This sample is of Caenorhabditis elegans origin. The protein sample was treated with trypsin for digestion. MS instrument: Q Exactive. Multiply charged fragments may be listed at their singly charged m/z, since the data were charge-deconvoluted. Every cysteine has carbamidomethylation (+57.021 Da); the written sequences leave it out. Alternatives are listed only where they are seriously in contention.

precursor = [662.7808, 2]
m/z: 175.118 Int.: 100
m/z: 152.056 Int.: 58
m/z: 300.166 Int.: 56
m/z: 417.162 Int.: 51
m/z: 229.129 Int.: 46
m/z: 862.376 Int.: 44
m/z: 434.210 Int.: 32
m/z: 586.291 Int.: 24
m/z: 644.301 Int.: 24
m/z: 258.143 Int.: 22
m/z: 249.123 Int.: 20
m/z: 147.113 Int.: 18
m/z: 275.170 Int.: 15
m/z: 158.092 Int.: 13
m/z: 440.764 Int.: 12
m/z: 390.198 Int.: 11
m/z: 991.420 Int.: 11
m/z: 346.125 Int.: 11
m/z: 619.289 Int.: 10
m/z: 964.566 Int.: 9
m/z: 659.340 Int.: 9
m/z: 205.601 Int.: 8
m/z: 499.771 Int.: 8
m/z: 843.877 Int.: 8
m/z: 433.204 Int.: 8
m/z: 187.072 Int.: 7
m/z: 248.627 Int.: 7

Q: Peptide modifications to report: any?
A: No modifications to list.

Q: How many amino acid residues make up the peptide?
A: It has 11 residues.

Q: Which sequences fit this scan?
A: {"ADFEEDEVDQK": "confident"}

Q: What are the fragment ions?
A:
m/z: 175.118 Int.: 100 [?]
m/z: 152.056 Int.: 58 [?]
m/z: 300.166 Int.: 56 [?]
m/z: 417.162 Int.: 51 [?]
m/z: 229.129 Int.: 46 [?]
m/z: 862.376 Int.: 44 [y7]
m/z: 434.210 Int.: 32 [?]
m/z: 586.291 Int.: 24 [?]
m/z: 644.301 Int.: 24 [?]
m/z: 258.143 Int.: 22 [y2-NH3]
m/z: 249.123 Int.: 20 [?]
m/z: 147.113 Int.: 18 [y1]
m/z: 275.170 Int.: 15 [y2]
m/z: 158.092 Int.: 13 [?]
m/z: 440.764 Int.: 12 [?]
m/z: 390.198 Int.: 11 [y3]
m/z: 991.420 Int.: 11 [y8]
m/z: 346.125 Int.: 11 [?]
m/z: 619.289 Int.: 10 [?]
m/z: 964.566 Int.: 9 [?]
m/z: 659.340 Int.: 9 [?]
m/z: 205.601 Int.: 8 [?]
m/z: 499.771 Int.: 8 [?]
m/z: 843.877 Int.: 8 [?]
m/z: 433.204 Int.: 8 [?]
m/z: 187.072 Int.: 7 [b2]
m/z: 248.627 Int.: 7 [?]

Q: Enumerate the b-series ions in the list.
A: b2.

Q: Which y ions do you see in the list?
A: y1, y2, y3, y7 and y8.

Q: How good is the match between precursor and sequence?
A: m/z (calc) = 662.7806; error = +0.3 ppm.